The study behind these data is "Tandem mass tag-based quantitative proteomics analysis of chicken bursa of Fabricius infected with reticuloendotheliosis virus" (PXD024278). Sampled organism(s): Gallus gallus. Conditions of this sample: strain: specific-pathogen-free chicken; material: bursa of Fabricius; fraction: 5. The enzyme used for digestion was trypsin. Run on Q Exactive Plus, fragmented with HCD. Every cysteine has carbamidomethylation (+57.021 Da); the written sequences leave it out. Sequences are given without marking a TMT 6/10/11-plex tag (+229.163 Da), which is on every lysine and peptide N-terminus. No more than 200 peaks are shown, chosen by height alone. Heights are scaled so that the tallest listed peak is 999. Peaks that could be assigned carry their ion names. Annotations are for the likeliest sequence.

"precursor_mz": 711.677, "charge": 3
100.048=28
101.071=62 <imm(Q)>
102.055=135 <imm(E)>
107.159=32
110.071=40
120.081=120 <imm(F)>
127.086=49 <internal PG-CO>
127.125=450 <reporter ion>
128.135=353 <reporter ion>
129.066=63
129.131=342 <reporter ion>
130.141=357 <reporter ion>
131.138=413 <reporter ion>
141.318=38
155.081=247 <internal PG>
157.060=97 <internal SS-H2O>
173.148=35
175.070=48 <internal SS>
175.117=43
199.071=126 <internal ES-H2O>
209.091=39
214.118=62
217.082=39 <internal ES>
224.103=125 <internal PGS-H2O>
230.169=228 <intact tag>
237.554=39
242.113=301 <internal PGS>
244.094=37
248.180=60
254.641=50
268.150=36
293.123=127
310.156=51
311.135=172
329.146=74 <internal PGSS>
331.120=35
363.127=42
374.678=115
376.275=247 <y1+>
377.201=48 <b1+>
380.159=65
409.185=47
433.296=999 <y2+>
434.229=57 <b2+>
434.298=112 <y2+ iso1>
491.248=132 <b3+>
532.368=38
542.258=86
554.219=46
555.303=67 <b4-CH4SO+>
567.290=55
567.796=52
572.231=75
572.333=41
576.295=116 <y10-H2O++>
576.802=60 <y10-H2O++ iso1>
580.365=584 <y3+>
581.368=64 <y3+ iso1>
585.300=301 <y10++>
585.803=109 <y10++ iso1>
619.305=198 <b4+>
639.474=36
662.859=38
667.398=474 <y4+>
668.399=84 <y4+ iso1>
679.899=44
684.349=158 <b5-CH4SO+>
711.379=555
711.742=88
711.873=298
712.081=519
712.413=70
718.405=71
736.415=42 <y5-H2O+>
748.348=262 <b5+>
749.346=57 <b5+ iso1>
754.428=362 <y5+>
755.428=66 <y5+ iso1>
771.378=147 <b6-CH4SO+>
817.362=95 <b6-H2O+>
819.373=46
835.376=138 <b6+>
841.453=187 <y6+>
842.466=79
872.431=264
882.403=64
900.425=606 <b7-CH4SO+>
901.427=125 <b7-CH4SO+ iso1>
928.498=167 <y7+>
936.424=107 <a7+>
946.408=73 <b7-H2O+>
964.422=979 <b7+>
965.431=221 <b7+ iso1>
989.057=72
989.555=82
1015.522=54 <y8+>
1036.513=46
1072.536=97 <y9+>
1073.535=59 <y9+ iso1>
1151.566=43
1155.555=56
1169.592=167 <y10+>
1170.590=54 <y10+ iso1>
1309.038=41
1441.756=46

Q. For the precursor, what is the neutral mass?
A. Applying (m/z − 1.00728) × 3 yields 2132.009 Da.

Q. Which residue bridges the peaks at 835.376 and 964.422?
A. Between the peaks lies a gap of 129.046, matching glutamate (E), for which the residue mass is 129.043.

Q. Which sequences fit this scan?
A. {"M(+15.99)GGQESEPGSSSSSFGK": 0.99}